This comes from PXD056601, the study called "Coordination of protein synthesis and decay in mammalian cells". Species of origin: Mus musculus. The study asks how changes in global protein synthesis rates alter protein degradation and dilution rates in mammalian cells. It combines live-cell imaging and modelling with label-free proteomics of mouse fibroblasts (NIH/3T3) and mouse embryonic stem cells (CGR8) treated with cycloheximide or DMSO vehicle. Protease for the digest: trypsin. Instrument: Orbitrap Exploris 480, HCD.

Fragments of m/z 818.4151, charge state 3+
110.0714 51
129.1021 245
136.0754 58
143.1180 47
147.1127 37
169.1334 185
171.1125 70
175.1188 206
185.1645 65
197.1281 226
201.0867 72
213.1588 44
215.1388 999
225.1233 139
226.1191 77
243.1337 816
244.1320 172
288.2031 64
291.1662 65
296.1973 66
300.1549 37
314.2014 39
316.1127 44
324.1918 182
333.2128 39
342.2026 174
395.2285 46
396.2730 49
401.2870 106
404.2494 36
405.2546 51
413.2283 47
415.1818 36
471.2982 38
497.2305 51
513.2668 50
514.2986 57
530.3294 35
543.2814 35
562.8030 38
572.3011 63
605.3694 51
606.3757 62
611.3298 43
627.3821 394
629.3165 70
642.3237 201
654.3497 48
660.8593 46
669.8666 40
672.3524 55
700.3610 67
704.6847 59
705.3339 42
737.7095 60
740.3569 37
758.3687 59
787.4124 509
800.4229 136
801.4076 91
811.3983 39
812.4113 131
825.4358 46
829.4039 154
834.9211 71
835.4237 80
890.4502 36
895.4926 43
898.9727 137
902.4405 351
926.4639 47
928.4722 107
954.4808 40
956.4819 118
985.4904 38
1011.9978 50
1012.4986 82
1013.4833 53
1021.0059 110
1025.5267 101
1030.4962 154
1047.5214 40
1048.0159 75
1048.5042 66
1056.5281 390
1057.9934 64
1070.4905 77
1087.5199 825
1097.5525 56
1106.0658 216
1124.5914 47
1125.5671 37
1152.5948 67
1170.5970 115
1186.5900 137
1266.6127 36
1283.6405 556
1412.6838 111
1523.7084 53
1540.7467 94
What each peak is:
int(VA-CO): 143.1180
int(PV-CO): 169.1334
int(VA): 171.1125
y1: 175.1188
int(LV-CO): 185.1645
int(PV): 197.1281
int(AE): 201.0867
int(LV): 213.1588
a2: 215.1388
b2-H2O: 225.1233
b2: 243.1337
y2: 288.2031
int(VAE): 300.1549
int(AED): 316.1127
b3-H2O: 324.1918
b3: 342.2026
b4-H2O: 395.2285
y3: 401.2870
int(VAED): 415.1818
int(KKQE): 514.2986
y4: 530.3294
y5: 627.3821
y11++: 642.3237
y18+++: 704.6847
y19+++: 737.7095
y6: 787.4124
precursor-H2O+++: 812.4113
y14++: 834.9211
y14++ 13C: 835.4237
y15-NH3++: 890.4502
b8-H2O: 895.4926
y15++: 898.9727
y7: 902.4405
y16++: 956.4819
y17-H2O++: 1011.9978
y17-H2O++ 13C: 1012.4986
y17++: 1021.0059
y8: 1030.4962
y18-H2O++: 1047.5214
y18-NH3++: 1048.0159
y18++: 1056.5281
y9-NH3: 1070.4905
y9: 1087.5199
y19-NH3++: 1097.5525
y19++: 1106.0658
b10-H2O: 1152.5948
b10: 1170.5970
y10: 1186.5900
y11-NH3: 1266.6127
y11: 1283.6405
y12: 1412.6838
y13-NH3: 1523.7084
y13: 1540.7467
First choice: ELVAEDKKQEPVGQDC[Carbamidomethyl]PELLR
ID confidence: 99%
Mods: carbamidomethylation on C16; Formula: C104H173N29O37S; Bond coverage: 19 of 20; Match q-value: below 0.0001; Taxon: Mus musculus